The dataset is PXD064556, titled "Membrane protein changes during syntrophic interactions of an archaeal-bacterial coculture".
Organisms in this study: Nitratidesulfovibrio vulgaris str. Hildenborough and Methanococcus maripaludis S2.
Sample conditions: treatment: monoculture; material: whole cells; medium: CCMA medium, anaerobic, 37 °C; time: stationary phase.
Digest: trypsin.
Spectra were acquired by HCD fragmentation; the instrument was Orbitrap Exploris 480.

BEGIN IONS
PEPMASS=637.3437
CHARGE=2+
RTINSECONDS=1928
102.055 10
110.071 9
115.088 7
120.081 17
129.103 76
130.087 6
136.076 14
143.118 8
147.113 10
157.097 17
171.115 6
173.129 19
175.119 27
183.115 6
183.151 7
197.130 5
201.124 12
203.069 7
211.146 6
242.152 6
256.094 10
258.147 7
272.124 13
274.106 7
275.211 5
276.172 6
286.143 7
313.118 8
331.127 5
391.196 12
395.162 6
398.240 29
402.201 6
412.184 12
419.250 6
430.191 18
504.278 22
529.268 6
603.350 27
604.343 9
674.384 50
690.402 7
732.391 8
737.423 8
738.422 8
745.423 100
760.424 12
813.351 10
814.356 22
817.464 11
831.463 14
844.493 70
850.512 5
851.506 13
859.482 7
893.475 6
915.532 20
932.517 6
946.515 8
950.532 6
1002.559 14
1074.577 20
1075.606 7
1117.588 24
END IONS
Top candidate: GVDSAVAAVLTDR
Assignment confidence: 0.99
Other candidates: -
Modifications: none
Elemental formula: C53H92N16O20
Calculated mass: 1272.6674 Da
Cleavages seen: 10 of 12
Source protein: GMP synthase [glutamine-hydrolyzing] subunit B (guaAB, Q6LYU3)
Protein positions: 31-43
Organism: Methanococcus maripaludis
Measured neutral mass: 1272.673 Da
Cleavage: one end was not made by the enzyme
Fragment ions: 175.119 is y1, 391.196 is y3, 504.278 is y4, 603.350 is y5, 674.384 is y6, 745.423 is y7, 844.493 is y8, 915.532 is y9, 1002.559 is y10, 1117.588 is y11, 157.097 is b2, 272.124 is b3, 430.191 is b5, 529.268 is b6, 412.184 is b5-H2O, 129.103 is a2, 402.201 is a5, 143.118 is int(AV-CO), 171.115 is int(AV), 203.069 is int(DS), 242.152 is int(AVA), 256.094 is int(DSA-H2O), 258.147 is int(SAV), 274.106 is int(DSA)